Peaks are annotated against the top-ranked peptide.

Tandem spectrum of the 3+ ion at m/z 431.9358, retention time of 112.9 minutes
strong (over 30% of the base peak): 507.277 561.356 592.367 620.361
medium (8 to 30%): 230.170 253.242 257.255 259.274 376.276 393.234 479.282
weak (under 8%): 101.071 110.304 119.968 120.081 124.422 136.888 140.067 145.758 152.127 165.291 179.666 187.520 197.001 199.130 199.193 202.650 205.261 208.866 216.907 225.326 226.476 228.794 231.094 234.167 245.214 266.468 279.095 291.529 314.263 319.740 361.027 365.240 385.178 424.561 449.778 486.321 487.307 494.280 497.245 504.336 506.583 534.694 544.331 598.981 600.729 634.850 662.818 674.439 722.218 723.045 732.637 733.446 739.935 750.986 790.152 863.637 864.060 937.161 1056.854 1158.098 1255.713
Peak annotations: 376.276 y1 | 504.336 y2 | 561.356 y3 | 674.439 y4 | 393.234 b1 | 507.277 b2 | 620.361 b3 | 733.446 b4 | 486.321 y2-H2O | 487.307 y2-NH3 | 544.331 y3-NH3 | 365.240 a1 | 479.282 a2 | 592.367 a3 | 101.071 immonium Q | 230.170 tag ion
Sequence: (+229.16)-YNLIGQK(+229.16), 50%; else (+229.16)-YNLLGQK(+229.16), 50%
The sequence fits with Ile and with Leu.

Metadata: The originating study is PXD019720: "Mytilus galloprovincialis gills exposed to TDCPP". Organism: Mytilus galloprovincialis. The sample: run type: fraction series; material: gills; mixed conditions: control, solvent control (acetone) and TDCPP 10 µg/L at 7 and 28 days; extract: high pH reversed-phase peptide fraction; fraction: fraction 7. The sample was digested using trypsin. MS used: LTQ Orbitrap Elite.